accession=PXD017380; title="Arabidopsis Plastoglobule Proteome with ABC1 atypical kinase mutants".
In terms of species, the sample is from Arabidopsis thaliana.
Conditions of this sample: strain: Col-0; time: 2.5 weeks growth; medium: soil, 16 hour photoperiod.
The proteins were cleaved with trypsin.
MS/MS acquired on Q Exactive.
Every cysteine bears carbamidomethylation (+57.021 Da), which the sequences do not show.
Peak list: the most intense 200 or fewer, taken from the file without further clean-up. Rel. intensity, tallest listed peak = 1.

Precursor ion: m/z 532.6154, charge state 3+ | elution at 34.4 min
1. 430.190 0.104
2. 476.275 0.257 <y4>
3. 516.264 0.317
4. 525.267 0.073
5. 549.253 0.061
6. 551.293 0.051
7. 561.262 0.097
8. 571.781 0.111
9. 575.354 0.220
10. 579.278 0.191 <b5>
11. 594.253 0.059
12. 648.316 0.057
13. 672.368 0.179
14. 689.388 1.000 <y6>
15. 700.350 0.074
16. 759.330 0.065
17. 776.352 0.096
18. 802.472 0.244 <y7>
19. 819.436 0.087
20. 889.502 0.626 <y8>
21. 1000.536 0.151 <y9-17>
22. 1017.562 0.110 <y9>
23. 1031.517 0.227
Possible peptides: {"SITNYQSINVDTLK": "probable, 90%"}
Molecular formula: C69H114N18O25; Calculated monoisotopic mass: 1594.8203 Da; Bonds covered: 5 of 13